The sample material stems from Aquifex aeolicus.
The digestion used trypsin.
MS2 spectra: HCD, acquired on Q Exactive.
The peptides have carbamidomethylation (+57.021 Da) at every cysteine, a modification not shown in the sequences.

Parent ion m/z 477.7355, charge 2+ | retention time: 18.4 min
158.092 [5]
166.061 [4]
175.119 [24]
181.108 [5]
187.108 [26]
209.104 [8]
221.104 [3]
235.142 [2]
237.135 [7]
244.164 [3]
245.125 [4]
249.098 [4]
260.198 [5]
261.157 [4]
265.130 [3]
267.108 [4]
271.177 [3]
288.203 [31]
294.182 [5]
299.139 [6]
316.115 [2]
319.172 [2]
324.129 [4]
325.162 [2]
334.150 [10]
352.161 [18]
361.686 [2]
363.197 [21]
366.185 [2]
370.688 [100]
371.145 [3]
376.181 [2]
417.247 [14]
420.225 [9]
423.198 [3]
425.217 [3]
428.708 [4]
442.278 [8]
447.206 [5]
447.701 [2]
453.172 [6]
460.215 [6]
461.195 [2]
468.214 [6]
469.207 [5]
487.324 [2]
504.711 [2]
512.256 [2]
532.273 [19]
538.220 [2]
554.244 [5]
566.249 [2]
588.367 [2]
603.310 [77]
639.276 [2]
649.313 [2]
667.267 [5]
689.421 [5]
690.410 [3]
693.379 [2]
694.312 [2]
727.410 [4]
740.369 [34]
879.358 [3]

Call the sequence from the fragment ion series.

Charge 2+ and m/z 477.7355 put the neutral mass of the precursor at 953.456 Da.

Series: y; read from: C-terminus; start: water plus a proton (19.018):
y1 175.119: +156.101 = R
y2 288.203: +113.084 = L/I
y3 417.247: +129.044 = E
y4 532.273: +115.026 = D
y5 603.310: +71.037 = A
y6 740.369: +137.059 = H
MH+ minus the last y ion: 214.09 = a gap consistent with D + V

b ladder, starting at 1.007 for a proton, read from the N-terminus:
b(n) 352.161: +351.154 = a stretch that the mass alone does not identify
b(n) 423.198: +71.037 = A
b(n) 667.267: +244.069 = a gap consistent with D + E, or M(+15.99) + P
Taking water and the last b ion from MH+ leaves 269.19 = a gap consistent with L/I + R

Combined: [214.09]HADELR. These steps give only the mass of each gap. Any L could be I.

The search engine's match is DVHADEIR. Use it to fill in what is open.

214.09: DV, 214.095 by calculation
Peptide mass: 953.457 Da (calculated).

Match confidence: confident
Peak assignments:
175.119,y(1)+
288.203,y(2)+
417.247,y(3)+
532.273,y(4)+
603.310,y(5)+
740.369,y(6)+
370.688,y(6)++
420.225,y(7)++
352.161,b(3)+
423.198,b(4)+
667.267,b(6)+
158.092,y(1)-NH3+
271.177,y(2)-NH3+
361.686,y(6)-H2O++
334.150,b(3)-H2O+
187.108,a(2)+
639.276,a(6)+
181.108,int(HA-CO)
209.104,int(HA)
237.135,int(VH)
316.115,int(ADE)
324.129,int(HAD)
453.172,int(HADE)